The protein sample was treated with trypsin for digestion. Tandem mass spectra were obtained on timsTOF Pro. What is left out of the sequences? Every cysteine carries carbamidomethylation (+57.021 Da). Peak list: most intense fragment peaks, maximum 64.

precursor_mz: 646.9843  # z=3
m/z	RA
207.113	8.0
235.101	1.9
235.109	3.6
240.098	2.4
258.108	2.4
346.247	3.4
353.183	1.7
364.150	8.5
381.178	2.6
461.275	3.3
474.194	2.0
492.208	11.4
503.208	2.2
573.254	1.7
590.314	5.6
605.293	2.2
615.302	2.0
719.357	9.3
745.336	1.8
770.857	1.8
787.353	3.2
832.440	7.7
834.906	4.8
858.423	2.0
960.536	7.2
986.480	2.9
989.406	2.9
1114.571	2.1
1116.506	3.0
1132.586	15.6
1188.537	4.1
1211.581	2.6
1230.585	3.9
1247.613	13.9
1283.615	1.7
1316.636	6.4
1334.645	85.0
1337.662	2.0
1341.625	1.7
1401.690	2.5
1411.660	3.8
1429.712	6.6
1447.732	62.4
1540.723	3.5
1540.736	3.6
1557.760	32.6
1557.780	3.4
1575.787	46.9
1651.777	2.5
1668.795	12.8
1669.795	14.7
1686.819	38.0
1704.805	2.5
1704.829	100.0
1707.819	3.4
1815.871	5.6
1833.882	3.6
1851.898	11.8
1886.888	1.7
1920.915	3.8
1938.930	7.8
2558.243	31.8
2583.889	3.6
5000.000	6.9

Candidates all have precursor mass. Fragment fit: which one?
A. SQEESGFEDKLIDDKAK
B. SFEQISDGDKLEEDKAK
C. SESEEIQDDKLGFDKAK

SFEQISDGDKLEEDKAK, option B.

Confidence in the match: confident, 99%
Matched peaks: 207.11 (a2) | 235.11 (b2) | 240.10 (internal-EQ-H2O) | 258.11 (internal-EQ) | 346.25 (y3) | 364.15 (b3) | 461.28 (y4) | 474.19 (b4-H2O) | 492.21 (b4) | 590.31 (y5) | 605.29 (b5) | 615.30 (y11-H2O++) | 719.36 (y6) | 832.44 (y7) | 960.54 (y8) | 1114.57 (y10-H2O) | 1132.59 (y10) | 1230.59 (y11-NH3) | 1247.61 (y11) | 1316.64 (y12-H2O) | 1334.65 (y12) | 1429.71 (y13-H2O) | 1447.73 (y13) | 1557.78 (y14-H2O) | 1575.79 (y14) | 1686.82 (y15-H2O) | 1704.83 (y15) | 1833.88 (y16-H2O) | 1851.90 (y16) | 1938.93 (precursor)